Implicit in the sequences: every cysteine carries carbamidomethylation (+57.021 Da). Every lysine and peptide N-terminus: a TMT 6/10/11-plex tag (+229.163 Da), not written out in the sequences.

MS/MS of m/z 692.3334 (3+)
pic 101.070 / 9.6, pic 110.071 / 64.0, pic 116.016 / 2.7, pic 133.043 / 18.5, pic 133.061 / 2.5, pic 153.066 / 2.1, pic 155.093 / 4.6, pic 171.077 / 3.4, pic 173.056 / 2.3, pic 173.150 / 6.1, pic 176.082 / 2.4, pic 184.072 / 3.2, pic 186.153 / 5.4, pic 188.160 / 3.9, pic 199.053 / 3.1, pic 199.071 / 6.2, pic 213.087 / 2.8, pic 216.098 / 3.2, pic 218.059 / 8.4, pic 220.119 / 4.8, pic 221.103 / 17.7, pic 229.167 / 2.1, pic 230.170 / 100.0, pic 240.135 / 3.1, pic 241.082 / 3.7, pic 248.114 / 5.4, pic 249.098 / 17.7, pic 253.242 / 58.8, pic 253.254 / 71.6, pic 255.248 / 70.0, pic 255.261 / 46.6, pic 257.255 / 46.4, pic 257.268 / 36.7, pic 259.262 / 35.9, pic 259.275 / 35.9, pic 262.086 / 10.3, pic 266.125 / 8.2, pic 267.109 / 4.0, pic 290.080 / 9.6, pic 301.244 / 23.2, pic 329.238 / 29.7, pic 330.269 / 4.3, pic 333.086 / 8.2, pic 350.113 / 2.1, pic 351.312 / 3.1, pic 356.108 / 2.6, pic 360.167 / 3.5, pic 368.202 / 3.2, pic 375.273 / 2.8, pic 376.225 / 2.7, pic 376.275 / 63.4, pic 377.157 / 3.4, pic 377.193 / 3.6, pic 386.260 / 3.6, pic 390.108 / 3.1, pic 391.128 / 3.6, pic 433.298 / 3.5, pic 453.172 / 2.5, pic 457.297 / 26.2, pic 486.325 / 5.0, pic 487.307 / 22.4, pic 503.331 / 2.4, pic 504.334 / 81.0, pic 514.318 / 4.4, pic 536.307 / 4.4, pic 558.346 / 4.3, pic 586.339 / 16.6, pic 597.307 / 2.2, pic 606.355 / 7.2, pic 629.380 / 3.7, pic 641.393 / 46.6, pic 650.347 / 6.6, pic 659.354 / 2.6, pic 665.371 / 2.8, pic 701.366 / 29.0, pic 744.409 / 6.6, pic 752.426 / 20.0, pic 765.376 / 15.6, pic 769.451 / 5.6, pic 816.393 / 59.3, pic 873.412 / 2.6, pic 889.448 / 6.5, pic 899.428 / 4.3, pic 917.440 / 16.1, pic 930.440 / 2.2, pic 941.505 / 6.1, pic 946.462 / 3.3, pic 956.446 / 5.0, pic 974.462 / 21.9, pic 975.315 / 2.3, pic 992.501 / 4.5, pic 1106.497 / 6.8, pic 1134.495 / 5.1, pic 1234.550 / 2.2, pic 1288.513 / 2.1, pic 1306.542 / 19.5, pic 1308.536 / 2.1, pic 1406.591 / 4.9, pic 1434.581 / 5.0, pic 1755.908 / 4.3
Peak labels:
* 376.28 = y1
* 504.33 = y2
* 641.39 = y3
* 769.45 = y4
* 941.51 = y6
* 329.24 = b1
* 457.30 = b2
* 586.34 = b3
* 701.37 = b4
* 816.39 = b5
* 917.44 = b6
* 974.46 = b7
* 1134.50 = b8
* 1306.54 = b10
* 486.33 = y2-H2O
* 487.31 = y2-NH3
* 752.43 = y4-NH3
* 899.43 = b6-H2O
* 956.45 = b7-H2O
* 301.24 = a1
* 558.35 = a3
* 889.45 = a6
* 946.46 = a7
* 1106.50 = a8
* 173.06 = int GD
* 218.06 = int GC
* 266.13 = int QH
* 333.09 = int CGD
* 390.11 = int GCGD
* 101.07 = Imm-Q
* 110.07 = Imm-H
* 133.04 = Imm-C(cam)
* 230.17 = tag ion
Proposed peptide: VQEDDTGCGDQHQK
Match confidence: 0.99
Close rivals: none in contention
Chemical formula: C78[13C]8H137N23[15N]2O32S
Theoretical neutral mass: 2073.9791 Da
Mass error: -0.4 ppm
Intensity explained: 53%
Cleavages seen: 12 of 13
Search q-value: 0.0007
Precursor neutral mass: 2073.978 Da

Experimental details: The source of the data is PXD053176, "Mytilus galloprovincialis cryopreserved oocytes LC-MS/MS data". The sample under study is from Mytilus galloprovincialis. Cleavage enzyme: trypsin. Spectra were acquired on LTQ Orbitrap Elite.